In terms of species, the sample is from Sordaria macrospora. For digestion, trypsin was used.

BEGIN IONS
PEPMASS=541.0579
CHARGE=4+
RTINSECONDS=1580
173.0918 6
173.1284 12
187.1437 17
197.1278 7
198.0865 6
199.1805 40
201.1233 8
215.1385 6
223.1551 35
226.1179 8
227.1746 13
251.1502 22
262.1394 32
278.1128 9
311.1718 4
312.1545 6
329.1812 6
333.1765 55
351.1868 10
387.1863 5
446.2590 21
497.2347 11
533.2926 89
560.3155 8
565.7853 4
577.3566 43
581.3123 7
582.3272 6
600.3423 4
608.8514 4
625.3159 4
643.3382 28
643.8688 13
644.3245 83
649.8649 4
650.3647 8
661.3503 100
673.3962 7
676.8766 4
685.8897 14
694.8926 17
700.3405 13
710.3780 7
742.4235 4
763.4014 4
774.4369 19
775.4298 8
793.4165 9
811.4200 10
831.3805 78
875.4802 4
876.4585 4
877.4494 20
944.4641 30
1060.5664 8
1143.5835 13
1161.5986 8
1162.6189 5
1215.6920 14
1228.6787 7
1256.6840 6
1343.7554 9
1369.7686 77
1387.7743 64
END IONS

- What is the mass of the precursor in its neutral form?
  First m/z − 1.00728, then × 4: 2160.202 Da.

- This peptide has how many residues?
  Length: 21 residues.

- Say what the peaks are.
  262.1394 -> y2, 333.1765 -> y3, 446.2590 -> y4, 533.2926 -> y5, 661.3503 -> y6, 774.4369 -> y7, 875.4802 -> y8, 227.1746 -> b2, 577.3566 -> b5, 1215.6920 -> b12, 643.8688 -> b13^2, 1387.7743 -> b14, 643.3382 -> y6-18, 644.3245 -> y6-17, 1369.7686 -> b14-18, 742.4235 -> b15-17^2, 199.1805 -> a2, 173.0918 -> internal TA, 173.1284 -> internal SI-28, 187.1437 -> internal TI-28, 197.1278 -> internal TI-18, 201.1233 -> internal SI, 215.1385 -> internal TI, 311.1718 -> internal IQS-18, 329.1812 -> internal IQS, 351.1868 -> internal GHR, 387.1863 -> internal SIAD

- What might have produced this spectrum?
  LLGHRPPKGSTAATIQSIADK
Confidence: 0.99

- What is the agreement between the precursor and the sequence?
  Theoretical m/z 541.0577; mass error +0.5 ppm.